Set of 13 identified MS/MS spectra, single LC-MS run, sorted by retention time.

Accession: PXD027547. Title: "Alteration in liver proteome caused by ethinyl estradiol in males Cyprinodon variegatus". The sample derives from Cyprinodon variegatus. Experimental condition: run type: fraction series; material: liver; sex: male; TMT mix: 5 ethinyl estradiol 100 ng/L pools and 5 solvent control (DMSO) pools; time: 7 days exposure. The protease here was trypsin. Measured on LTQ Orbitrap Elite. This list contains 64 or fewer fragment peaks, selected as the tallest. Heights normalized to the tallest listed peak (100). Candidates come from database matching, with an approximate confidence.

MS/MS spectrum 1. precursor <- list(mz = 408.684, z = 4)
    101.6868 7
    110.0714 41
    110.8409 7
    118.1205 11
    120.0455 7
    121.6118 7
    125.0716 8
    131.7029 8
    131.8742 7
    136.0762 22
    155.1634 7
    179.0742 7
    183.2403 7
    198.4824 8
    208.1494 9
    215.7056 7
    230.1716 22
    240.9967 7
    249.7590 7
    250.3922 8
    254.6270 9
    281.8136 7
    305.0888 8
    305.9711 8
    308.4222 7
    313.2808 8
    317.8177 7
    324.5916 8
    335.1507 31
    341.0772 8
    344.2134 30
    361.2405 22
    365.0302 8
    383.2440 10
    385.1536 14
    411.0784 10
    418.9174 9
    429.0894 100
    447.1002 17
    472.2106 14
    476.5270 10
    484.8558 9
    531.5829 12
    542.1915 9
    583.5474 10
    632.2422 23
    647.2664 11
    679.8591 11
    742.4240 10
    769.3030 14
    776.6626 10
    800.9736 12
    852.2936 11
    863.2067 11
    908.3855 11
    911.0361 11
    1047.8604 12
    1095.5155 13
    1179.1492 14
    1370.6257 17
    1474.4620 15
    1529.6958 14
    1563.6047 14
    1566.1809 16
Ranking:
  (+229.16)-NQNNYHC(+57.02)HC(+57.02)R	0.99
Fragment matches: immonium H 110.0714; y2 335.1507; b1 344.2134; y4 632.2422; immonium Y 136.0762; whole tag 230.1716; y3 472.2106; y5(2+) 385.1536; y5 769.3030

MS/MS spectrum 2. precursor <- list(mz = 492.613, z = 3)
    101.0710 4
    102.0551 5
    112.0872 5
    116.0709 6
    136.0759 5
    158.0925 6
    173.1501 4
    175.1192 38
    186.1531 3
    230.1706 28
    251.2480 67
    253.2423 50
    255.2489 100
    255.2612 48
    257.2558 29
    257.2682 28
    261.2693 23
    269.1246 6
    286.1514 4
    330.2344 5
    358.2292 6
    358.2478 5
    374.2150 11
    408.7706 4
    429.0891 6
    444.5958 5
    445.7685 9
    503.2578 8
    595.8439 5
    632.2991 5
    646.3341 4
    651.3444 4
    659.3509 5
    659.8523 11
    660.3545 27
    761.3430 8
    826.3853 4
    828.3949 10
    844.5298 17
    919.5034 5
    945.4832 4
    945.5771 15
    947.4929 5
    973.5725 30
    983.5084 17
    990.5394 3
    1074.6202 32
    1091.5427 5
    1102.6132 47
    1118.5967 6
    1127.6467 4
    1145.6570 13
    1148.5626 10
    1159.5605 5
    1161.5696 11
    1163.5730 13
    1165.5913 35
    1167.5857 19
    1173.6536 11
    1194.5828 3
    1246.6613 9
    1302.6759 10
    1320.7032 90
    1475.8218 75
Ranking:
  (+229.16)-QK(+229.16)EEEAQR	0.99
Fragment matches: prec 1475.8218; b5 1102.6132; y1 175.1192; a5 1074.6202; b4 973.5725; whole tag 230.1706; b3 844.5298; a4 945.5771; a6 1145.6570; b6 1173.6536; y3 374.2150; y4 503.2578; y6 761.3430; b1 358.2292; y1-NH3 158.0925; y7 1118.5967; a1 330.2344; y5 632.2991; b2(2+) 358.2478; immonium R-NH3 112.0872; immonium E 102.0551; y2-NH3 286.1514; immonium Q 101.0710

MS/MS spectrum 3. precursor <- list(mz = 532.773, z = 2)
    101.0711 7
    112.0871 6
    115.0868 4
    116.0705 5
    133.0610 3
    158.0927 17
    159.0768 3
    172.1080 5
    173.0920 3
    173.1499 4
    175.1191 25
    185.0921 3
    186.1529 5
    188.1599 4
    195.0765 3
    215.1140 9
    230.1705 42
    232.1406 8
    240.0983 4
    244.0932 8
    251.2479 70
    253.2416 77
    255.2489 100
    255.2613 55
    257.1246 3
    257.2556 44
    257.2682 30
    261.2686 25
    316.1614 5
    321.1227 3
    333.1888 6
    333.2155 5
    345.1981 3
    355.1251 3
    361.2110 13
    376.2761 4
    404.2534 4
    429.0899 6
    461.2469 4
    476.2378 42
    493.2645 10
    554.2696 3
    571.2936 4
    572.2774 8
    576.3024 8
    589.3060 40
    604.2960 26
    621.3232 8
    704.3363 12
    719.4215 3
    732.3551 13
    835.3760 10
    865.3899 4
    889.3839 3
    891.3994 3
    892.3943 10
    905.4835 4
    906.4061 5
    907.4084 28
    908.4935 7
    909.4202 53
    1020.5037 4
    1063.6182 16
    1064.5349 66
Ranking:
  (+229.16)-MDQQTGR	0.99
Fragment matches: prec 1064.5349; b2 476.2378; whole tag 230.1705; y5 589.3060; b3 604.2960; y1 175.1191; y1-NH3 158.0927; b1 361.2110; b4 732.3551; y6 704.3363; y2-NH3 215.1140; y5-NH3 572.2774; a3 576.3024; y2 232.1406; immonium Q 101.0711; immonium R-NH3 112.0871; y3 333.1888; a1 333.2155; y3-NH3 316.1614; y4 461.2469; y5-H2O 571.2936

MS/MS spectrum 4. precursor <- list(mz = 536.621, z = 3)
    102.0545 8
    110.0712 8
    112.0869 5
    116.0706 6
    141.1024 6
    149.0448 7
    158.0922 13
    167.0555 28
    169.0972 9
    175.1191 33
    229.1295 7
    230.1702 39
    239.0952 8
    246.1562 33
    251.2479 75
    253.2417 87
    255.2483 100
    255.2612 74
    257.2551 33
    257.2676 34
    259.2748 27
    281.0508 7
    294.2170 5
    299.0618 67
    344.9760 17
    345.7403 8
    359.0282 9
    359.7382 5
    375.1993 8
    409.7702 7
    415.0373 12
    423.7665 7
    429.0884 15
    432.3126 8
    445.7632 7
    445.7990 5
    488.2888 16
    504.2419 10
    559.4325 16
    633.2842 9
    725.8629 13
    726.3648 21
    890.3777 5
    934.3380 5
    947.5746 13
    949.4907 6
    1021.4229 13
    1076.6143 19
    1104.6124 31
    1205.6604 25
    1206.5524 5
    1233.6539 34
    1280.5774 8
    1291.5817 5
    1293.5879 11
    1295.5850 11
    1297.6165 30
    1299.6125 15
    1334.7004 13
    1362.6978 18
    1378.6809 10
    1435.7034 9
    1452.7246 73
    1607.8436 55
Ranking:
  (+229.16)-K(+229.16)MQEEEEAR	0.99
Fragment matches: prec 1607.8436; whole tag 230.1702; b6 1233.6539; y2 246.1562; y1 175.1191; b5 1104.6124; a6 1205.6604; a5 1076.6143; b7 1362.6978; b4(2+) 488.2888; a1 559.4325; y1-NH3 158.0922; y8 1021.4229; a7 1334.7004; y4 504.2419; y5 633.2842; immonium E 102.0545; y3 375.1993; b3(2+) 423.7665; y2-NH3 229.1295; b2(2+) 359.7382; y7 890.3777; b1(2+) 294.2170; immonium R-NH3 112.0869

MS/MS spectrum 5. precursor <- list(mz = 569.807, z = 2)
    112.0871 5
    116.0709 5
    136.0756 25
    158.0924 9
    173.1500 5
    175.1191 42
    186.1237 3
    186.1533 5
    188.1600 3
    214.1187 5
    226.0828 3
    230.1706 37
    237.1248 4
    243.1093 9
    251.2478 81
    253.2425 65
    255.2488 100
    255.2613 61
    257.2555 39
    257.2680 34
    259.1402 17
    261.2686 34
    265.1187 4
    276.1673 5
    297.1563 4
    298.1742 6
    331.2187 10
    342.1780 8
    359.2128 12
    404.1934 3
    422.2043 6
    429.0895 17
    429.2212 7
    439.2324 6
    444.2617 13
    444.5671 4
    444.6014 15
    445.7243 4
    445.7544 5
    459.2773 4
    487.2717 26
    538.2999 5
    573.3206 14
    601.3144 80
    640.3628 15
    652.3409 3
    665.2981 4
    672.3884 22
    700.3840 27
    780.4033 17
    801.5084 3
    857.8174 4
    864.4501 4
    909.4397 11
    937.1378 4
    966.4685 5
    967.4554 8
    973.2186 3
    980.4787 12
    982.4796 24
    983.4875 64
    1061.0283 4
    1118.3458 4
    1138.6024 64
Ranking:
  (+229.16)-EQNVYTR	0.99
Fragment matches: b3 601.3144; prec 1138.6024; y1 175.1191; whole tag 230.1706; b4 700.3840; b2 487.2717; immonium Y 136.0756; a4 672.3884; y6 780.4033; y2-NH3 259.1402; a3 573.3206; b1 359.2128; a1 331.2187; y1-NH3 158.0924; internal QNV 342.1780; y3-NH3 422.2043; y3 439.2324; y2 276.1673; y4 538.2999; immonium R-NH3 112.0871; a2 459.2773; y5 652.3409

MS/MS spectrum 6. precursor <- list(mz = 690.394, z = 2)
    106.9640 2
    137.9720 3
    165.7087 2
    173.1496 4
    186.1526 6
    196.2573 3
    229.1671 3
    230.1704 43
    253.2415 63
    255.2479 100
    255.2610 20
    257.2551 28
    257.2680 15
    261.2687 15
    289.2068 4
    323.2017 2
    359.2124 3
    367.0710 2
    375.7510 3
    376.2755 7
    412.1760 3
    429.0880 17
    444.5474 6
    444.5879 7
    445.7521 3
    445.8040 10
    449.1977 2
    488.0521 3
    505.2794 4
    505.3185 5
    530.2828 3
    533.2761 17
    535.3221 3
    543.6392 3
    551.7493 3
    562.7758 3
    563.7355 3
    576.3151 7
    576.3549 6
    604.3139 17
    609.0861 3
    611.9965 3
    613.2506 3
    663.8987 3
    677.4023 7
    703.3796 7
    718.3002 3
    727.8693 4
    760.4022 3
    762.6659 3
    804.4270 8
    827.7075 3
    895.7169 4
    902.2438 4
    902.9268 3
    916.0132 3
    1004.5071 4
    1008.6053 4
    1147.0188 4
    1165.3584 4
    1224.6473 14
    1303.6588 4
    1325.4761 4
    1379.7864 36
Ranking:
  (+229.16)-SSEAVTAEK(+229.16)	0.90
Fragment matches: whole tag 230.1704; b4 604.3139; b3 533.2761; b6 804.4270; b5 703.3796; y4 677.4023; a4 576.3151; y1 376.2755; y3 576.3549; y2 505.3185; a1 289.2068; a3 505.2794; b8 1004.5071

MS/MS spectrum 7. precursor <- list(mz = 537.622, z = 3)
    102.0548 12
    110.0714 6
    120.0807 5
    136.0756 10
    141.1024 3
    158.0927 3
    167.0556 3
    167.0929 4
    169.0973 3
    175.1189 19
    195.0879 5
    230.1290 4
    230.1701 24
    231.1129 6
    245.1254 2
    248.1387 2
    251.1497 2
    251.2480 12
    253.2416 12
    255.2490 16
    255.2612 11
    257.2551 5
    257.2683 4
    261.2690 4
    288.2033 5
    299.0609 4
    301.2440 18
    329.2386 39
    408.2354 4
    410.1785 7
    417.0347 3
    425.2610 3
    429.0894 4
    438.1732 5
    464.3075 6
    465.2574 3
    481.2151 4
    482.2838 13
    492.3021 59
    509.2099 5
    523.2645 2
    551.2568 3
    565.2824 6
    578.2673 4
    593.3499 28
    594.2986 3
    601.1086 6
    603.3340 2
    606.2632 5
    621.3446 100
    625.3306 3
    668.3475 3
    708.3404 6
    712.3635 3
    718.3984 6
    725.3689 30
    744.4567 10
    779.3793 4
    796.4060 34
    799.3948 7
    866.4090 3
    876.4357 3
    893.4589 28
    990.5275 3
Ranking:
  (+229.16)-VYEPPAGGEGHLR	0.99
Fragment matches: b3 621.3446; b2 492.3021; b1 329.2386; y8 796.4060; y7 725.3689; a3 593.3499; y9 893.4589; whole tag 230.1701; y1 175.1189; a1 301.2440; y4 482.2838; immonium E 102.0548; immonium Y 136.0756; immonium H 110.0714; a2 464.3075; b4 718.3984; y7-NH3 708.3404; y2 288.2033; internal GH 195.0879; y8-NH3 779.3793; y3-NH3 408.2354; internal GH-CO 167.0929; y6 668.3475; y1-NH3 158.0927; y9-NH3 876.4357; y5-NH3 594.2986; internal PA-CO 141.1024; y4-NH3 465.2574; y3 425.2610; internal PA 169.0973; internal HL 251.1497; b3-H2O 603.3340

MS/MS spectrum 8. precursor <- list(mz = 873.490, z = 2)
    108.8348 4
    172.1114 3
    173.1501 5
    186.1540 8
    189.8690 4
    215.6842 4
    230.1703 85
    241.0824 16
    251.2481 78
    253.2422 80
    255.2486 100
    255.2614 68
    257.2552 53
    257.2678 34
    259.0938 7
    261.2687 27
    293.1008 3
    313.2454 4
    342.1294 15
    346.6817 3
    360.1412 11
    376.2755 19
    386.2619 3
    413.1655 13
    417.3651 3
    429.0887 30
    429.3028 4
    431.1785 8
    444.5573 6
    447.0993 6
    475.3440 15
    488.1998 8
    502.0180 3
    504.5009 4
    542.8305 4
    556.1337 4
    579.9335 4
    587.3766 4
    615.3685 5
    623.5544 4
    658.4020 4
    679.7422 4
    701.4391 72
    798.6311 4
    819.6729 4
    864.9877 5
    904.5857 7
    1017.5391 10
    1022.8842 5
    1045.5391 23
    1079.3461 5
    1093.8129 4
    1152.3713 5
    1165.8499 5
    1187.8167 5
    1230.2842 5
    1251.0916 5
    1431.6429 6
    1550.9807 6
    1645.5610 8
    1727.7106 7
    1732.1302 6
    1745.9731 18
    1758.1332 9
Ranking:
  (+42.01)-SETAGEAK(+229.16)PEVK(+229.16)	0.99
Fragment matches: whole tag 230.1703; y4 701.4391; b8 1045.5391; y1 376.2755; prec 1745.9731; b2-H2O 241.0824; b3-H2O 342.1294; y2 475.3440; b4-H2O 413.1655; b3 360.1412; a8 1017.5391; b4 431.1785; b5 488.1998; b2 259.0938; internal GEAK(+229.16) 615.3685; prec-NH3(2+) 864.9877; y8(2+) 658.4020

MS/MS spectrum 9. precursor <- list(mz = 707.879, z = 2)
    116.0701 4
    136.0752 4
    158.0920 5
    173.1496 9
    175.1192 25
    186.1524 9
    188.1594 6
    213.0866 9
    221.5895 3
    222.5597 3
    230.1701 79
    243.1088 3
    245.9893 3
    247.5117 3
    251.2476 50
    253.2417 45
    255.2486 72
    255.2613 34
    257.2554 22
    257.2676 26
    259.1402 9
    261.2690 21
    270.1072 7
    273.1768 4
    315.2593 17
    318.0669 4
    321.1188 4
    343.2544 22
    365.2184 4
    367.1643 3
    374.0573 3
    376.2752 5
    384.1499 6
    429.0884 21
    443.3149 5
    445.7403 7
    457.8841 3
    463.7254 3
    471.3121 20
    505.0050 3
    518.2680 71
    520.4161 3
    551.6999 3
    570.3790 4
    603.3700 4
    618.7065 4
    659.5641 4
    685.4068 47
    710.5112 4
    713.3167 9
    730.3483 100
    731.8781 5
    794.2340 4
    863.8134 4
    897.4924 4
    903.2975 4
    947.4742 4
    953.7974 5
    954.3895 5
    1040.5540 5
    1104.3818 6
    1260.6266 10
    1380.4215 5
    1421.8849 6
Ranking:
  (+229.16)-IQVDPDGNATR	0.99
Fragment matches: y7 730.3483; whole tag 230.1701; y5 518.2680; b4 685.4068; y1 175.1192; b1 343.2544; b2 471.3121; a1 315.2593; y2-NH3 259.1402; y7-NH3 713.3167; internal PDG 270.1072; internal PDGN 384.1499; y1-NH3 158.0920; a2 443.3149; b6 897.4924; b3 570.3790; internal GNA 243.1088

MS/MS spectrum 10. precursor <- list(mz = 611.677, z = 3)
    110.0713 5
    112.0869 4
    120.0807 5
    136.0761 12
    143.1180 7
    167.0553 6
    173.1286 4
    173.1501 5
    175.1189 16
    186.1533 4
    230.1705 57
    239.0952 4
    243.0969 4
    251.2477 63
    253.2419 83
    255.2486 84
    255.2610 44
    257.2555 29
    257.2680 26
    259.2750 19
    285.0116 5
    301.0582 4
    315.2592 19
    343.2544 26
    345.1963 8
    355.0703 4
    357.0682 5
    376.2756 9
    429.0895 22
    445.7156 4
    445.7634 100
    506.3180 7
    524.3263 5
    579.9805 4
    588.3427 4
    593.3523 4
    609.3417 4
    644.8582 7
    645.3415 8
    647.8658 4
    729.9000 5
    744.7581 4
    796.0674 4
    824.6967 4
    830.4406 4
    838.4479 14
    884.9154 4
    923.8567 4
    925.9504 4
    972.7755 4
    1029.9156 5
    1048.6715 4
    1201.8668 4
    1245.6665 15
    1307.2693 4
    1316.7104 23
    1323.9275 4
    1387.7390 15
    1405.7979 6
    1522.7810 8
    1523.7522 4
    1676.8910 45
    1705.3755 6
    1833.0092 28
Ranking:
  (+229.16)-DVEK(+229.16)GEEAAASIR	0.90
Fragment matches: whole tag 230.1705; prec 1833.0092; b8 1316.7104; y1 175.1189; b9 1387.7390; b7 1245.6665; b1 345.1963; b10(2+) 729.9000; y6 588.3427; immonium R-NH3 112.0869

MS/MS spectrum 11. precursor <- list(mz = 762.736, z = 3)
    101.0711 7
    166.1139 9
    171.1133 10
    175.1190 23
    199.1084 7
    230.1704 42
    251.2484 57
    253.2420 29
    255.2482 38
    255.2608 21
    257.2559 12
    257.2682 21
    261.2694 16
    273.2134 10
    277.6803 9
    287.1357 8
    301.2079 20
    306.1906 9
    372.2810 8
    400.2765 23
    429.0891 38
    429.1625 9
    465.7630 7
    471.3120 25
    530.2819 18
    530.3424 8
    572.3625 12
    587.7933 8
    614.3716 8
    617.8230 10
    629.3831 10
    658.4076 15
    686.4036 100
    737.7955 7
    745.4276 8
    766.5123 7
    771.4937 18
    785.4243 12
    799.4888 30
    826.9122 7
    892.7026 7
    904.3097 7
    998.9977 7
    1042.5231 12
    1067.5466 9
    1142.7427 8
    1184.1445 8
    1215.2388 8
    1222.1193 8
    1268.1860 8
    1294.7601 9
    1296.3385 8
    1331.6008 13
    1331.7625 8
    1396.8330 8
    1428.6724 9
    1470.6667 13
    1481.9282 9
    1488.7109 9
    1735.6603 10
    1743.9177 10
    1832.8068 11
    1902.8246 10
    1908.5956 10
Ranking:
  (+229.16)-AVATGGIPTDDEQATGLERR	0.99
Fragment matches: b6 686.4036; whole tag 230.1704; b7 799.4888; b3 471.3120; b2 400.2765; y1 175.1190; b1 301.2079; a7 771.4937; y9(2+) 530.2819; a6 658.4076; y9-NH3 1042.5231; b4 572.3625; y7-NH3 785.4243; a1 273.2134; b5 629.3831; y2(2+) 166.1139; internal PTDD 429.1625; y10(2+) 587.7933; a2 372.2810; internal ATGG 287.1357; y8(2+) 465.7630; immonium Q 101.0711

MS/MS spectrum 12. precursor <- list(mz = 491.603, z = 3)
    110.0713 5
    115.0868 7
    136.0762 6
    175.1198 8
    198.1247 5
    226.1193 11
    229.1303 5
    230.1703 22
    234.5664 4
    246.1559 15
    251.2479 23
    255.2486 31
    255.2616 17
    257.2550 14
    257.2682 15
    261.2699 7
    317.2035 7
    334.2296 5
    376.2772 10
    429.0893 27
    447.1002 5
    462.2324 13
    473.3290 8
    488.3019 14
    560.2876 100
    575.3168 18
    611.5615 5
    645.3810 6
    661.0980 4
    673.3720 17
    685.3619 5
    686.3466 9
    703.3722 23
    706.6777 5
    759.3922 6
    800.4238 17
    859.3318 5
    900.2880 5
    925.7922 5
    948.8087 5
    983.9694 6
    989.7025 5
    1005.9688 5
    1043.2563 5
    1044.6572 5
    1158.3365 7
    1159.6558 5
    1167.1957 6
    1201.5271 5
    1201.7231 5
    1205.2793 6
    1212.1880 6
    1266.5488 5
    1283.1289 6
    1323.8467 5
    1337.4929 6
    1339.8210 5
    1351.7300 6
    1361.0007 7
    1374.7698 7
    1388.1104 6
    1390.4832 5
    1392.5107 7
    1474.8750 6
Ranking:
  (+229.16)-SQDLPQLSEAR	0.99
Fragment matches: b3 560.2876; y6 703.3722; whole tag 230.1703; y5 575.3168; y7 800.4238; b4 673.3720; y2 246.1559; y4 462.2324; y6-NH3 686.3466; y1 175.1198; b1 317.2035; a4 645.3810; y2-NH3 229.1303; y6-H2O 685.3619

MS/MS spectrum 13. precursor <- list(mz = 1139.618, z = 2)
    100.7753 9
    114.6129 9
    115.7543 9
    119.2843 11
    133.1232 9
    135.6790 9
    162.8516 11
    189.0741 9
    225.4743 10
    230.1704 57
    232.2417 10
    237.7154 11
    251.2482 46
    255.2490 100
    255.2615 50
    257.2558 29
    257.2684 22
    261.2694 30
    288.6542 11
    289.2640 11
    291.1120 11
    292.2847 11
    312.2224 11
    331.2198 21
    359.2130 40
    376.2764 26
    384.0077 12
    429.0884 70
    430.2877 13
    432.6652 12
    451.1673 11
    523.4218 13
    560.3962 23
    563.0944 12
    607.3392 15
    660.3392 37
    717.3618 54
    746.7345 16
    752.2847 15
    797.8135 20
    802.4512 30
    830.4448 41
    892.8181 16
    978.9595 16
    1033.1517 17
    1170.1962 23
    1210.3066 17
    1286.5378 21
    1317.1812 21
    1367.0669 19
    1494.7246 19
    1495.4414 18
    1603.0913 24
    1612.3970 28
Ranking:
  (+229.16)-EVSDGIIAPGYEEEALK(+229.16)	0.90
Fragment matches: whole tag 230.1704; b5 717.3618; b6 830.4448; b1 359.2130; b4 660.3392; a6 802.4512; y1 376.2764; y3 560.3962; a1 331.2198; a2 430.2877